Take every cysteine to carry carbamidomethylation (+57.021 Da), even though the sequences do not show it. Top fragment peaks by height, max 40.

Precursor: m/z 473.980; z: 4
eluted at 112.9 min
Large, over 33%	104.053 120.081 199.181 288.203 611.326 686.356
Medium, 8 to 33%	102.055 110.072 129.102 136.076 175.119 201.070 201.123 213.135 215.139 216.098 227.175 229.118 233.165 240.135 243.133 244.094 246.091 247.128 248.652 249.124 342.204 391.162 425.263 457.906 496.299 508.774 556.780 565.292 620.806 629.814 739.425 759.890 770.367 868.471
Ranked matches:
* MNEFLENFEKN[Deamidated]AHLR (0.99)
PTMs: deamidation on N11; Chemical formula: C83H125N23O26S; Monoisotopic mass: 1891.8887 Da; Matched intensity: 71%; Protein match: Protein NipSnap homolog 3A (NIPSNAP3A, Q9UFN0); Protein positions: 49-63; Taxon: Homo sapiens
Fragment ions: 120.081 (imm F), 104.053 (imm M), 611.326 (y5), 288.203 (y2), 686.356 (y11^2+), 496.299 (y4), 175.119 (y1), 629.814 (y10^2+), 565.292 (y9^2+), 102.055 (imm E), 244.094 (internal NE), 739.425 (y6), 216.098 (internal NE-CO), 110.072 (imm H), 620.806 (y10-H2O^2+), 248.652 (y4^2+), 243.133 (internal LE), 246.091 (b2), 556.780 (y9-NH3^2+), 759.890 (y12^2+), 215.139 (internal LE-CO), 213.135 (y3^2+), 868.471 (y7), 425.263 (y3), 391.162 (internal NEF), 457.906 (y11^3+)

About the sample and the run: The sample was sourced from Homo sapiens. Recorded for this sample: material: prostate tissue, FFPE radical prostatectomy; method: Super-SILAC spike-in standard, Q Exactive; extract: whole cell protein extract, FASP digest, SAX fractionation. Enzymatic digestion was performed using trypsin. Fragmentation was carried out by HCD.